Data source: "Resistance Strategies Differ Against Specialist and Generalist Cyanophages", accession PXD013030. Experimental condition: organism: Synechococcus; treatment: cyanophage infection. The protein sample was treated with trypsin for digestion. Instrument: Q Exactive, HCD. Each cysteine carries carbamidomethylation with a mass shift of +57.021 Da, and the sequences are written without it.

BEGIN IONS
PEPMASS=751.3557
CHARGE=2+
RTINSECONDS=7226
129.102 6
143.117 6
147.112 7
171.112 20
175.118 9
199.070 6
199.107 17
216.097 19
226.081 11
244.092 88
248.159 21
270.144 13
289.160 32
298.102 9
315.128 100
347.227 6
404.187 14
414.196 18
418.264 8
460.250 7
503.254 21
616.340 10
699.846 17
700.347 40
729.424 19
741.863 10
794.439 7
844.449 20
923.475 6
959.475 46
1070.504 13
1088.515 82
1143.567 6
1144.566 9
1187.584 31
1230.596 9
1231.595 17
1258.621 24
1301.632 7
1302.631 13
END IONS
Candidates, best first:
* NEAVEN[Deamidated]DLIVDNR (prob. 99%)
Mods: deamidation on N6; Formula: C61H100N18O26; Share of listed intensity explained: 72%; Order not shown by the fragments: N1-E2
Assigned peaks:
175.118 y1+
289.160 y2+
404.187 y3+
503.254 y4+
616.340 y5+
729.424 y6+
844.449 y7+
959.475 y8+
1088.515 y9+
1187.584 y10+
1258.621 y11+
244.092 b2+
315.128 b3+
414.196 b4+
1070.504 y9-H2O+
226.081 b2-H2O+
298.102 b3-NH3+
216.097 a2+
143.117 int(AV-CO)
171.112 int(AV)